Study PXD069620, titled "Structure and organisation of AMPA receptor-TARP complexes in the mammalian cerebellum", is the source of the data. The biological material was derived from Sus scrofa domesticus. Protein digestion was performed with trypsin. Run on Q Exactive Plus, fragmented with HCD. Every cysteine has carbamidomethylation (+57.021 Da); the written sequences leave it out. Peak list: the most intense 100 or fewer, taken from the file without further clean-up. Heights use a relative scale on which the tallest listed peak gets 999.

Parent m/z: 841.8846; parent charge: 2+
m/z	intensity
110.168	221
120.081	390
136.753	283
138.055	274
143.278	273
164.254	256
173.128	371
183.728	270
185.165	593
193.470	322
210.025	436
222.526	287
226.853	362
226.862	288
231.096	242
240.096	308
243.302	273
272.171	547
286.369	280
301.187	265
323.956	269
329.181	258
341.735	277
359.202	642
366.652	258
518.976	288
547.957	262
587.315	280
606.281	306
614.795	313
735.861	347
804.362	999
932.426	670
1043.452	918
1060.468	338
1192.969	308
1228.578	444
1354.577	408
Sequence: SLGAFM[+15.9949]QQGCDISPR [very strong, 99%]
Explained intensity: 43% | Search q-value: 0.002 | Cleavage: one end was not made by the enzyme | Residues the ladder does not order: S1-A4, F5-M6, G9-C10, D11-I12, P14-R15
Fragment ions: 120.081 -> Imm-F, 173.128 -> a2, 272.171 -> y2, 301.187 -> a4, 329.181 -> b4, 359.202 -> y3, 587.315 -> y5, 804.362 -> y7, 932.426 -> y8, 1043.452 -> y9-NH3, 1060.468 -> y9, 1354.577 -> y11